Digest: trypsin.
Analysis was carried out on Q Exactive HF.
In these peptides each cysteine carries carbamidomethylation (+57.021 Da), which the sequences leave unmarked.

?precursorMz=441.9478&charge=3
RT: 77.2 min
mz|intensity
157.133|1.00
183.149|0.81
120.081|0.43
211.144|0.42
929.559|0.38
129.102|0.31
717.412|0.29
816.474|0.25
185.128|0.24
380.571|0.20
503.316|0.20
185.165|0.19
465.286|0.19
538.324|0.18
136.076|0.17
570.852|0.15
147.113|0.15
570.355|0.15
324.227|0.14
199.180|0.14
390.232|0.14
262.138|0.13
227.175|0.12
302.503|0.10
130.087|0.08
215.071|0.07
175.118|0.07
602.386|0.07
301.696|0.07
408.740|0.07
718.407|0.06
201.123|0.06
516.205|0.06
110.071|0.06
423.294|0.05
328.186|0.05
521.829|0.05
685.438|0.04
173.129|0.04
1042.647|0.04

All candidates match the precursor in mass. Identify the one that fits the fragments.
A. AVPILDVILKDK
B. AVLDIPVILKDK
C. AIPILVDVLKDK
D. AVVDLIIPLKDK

Answer C: AIPILVDVLKDK. The b and y ion matches total 4 for A, 4 for B, 15 for C and 4 for D.

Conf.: 99%
Explained peaks:
y1-H2O	129.102
y1-NH3	130.087
y1	147.113
a2	157.133
internal IP-CO	183.149
b2	185.128
internal IL-CO	199.180
internal IP	211.144
internal IL	227.175
y2	262.138
y5++	301.696
internal IPI	324.227
internal LVD	328.186
y10+++	380.571
y3	390.232
y7++	408.740
internal PILV	423.294
y8++	465.286
y4	503.316
y9++	521.829
internal PILVD	538.324
y10++	570.355
y10++ 13C	570.852
y5	602.386
y6	717.412
y7	816.474
y8	929.559
y9	1042.647